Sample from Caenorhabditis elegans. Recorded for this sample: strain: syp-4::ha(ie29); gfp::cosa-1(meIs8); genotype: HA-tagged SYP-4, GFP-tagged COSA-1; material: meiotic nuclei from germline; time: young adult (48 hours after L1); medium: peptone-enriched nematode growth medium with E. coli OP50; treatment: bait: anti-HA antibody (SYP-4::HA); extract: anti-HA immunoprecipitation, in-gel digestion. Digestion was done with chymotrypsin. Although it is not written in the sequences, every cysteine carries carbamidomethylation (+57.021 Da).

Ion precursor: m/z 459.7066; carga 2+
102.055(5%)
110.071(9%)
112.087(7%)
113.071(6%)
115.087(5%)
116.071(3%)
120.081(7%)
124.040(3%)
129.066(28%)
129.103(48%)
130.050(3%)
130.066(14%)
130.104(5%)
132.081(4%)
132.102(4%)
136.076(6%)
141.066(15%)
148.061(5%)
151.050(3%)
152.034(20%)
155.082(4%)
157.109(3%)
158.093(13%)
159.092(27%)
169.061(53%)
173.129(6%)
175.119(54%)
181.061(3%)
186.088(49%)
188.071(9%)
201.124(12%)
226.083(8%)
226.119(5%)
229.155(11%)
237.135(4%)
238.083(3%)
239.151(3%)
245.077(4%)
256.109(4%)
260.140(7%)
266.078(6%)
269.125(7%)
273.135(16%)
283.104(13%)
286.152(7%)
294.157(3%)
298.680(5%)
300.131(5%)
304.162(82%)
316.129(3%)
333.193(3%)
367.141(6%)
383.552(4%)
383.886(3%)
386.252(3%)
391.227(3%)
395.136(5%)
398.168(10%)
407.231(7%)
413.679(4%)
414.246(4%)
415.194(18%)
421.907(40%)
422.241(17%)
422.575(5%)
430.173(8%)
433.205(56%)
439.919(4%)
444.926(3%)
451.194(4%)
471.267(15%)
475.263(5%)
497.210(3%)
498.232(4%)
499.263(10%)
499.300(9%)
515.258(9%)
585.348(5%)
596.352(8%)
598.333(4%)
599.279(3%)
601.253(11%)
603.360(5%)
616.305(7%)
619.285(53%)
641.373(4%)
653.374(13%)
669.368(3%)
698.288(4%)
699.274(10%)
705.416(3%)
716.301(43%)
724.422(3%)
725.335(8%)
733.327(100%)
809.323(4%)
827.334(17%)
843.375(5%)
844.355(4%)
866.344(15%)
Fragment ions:
175.119: y1
304.162: y2
433.205: y3
619.285: y4
733.327: y5
186.088: b2
300.131: b3
157.109: y1-H2O
286.152: y2-H2O
415.194: y3-H2O
716.301: y5-NH3
843.375: y6-H2O
844.355: y6-NH3
169.061: b2-NH3
283.104: b3-NH3
158.093: a2
451.194: p-NH3²⁺
316.129: int. WE
430.173: int. NWE
102.055: imm. E
112.087: imm. R-NH3
159.092: imm. W
Peptide matches:
1. GQNWEER - 99%
Elemental formula: C38H55N13O14; Precursor mass error: -0.5 ppm; Matched intensity: 50%; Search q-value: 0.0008; Source protein: Mitochondrial prohibitin complex protein 2 (phb-2, P50093); Protein positions: 124-130; Termini: one end was not made by the enzyme; Order taken from the database: G1-Q2